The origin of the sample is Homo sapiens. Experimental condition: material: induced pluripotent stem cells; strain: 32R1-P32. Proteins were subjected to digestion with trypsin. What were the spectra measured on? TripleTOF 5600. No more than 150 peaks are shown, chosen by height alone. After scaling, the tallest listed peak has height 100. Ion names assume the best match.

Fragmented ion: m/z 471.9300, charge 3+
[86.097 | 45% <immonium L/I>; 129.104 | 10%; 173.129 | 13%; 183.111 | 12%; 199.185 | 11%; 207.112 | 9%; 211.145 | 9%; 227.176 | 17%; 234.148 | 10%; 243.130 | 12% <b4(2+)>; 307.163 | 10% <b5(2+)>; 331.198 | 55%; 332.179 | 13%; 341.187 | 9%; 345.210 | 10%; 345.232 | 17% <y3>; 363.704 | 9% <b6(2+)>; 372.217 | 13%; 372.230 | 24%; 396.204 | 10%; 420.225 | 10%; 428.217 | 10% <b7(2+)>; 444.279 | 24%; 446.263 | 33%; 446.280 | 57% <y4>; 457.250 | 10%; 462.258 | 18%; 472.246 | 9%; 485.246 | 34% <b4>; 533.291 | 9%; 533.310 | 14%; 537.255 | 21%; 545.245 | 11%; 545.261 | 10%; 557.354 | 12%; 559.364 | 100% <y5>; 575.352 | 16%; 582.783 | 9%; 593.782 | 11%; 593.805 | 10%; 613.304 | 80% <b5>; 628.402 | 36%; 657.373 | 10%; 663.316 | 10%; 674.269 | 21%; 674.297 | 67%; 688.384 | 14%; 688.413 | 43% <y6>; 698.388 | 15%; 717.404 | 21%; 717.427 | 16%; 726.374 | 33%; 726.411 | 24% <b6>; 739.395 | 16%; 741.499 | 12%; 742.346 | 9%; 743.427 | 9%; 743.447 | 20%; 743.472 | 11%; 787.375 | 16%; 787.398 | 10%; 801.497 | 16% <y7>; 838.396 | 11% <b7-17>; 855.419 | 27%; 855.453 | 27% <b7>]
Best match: ARQEQLELTLGR, highly likely
Mods: none
Elemental formula: C59H104N20O20
Calculated mass: 1412.7736 Da
Precursor mass error: -3.8 ppm
Bond coverage: 6 of 11
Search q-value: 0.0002
Protein match: Microtubule-actin cross-linking factor 1, isoforms 1/2/3/4/5 (MACF1, Q9UPN3)
Protein positions: 5223-5234
Observed mass: 1412.768 Da
Order not shown by the fragments: A1-E4, L10-R12